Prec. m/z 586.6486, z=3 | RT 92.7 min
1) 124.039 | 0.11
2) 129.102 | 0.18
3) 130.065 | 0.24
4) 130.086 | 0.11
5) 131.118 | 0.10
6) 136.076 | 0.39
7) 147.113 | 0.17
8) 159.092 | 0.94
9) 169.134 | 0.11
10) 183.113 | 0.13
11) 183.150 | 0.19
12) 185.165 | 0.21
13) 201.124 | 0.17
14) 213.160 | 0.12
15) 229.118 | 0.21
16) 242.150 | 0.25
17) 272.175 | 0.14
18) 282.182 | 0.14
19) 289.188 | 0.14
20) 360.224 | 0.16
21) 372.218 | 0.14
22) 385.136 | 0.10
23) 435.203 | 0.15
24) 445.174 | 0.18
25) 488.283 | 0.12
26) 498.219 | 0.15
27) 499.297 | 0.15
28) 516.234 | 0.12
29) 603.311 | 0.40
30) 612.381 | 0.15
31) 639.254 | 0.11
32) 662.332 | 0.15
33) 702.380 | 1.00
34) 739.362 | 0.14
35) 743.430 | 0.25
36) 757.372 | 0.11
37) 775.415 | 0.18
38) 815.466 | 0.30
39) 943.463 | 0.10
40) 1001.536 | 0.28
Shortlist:
* LDEGTIQWIVDQAAAK (0.99)
Modifications: none | Elemental formula: C78H124N20O26 | Calculated mass: 1756.8996 Da | Backbone bonds with an ion: 10 of 15 | Species: Mus musculus | Measured neutral mass: 1756.924 Da
Matched peaks: 129.102 y1-H2O, 130.086 y1-NH3, 147.113 y1, 159.092 Imm-W, 185.165 internal IV-CO, 201.124 a2, 213.160 internal IV, 229.118 b2, 242.150 internal IQ, 289.188 y3, 360.224 y4, 488.283 y5, 498.219 b5-H2O, 516.234 b5, 603.311 y6, 702.380 y7, 739.362 b7-H2O, 757.372 b7, 815.466 y8, 943.463 b8, 1001.536 y9

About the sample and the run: The sample was prepared from Mus musculus. Sample details: material: brain tryptic digest; dose: 100 ng peptide injected. Proteins were proteolysed with trypsin. The measurements used Q Exactive as the mass spectrometer and HCD for fragmentation.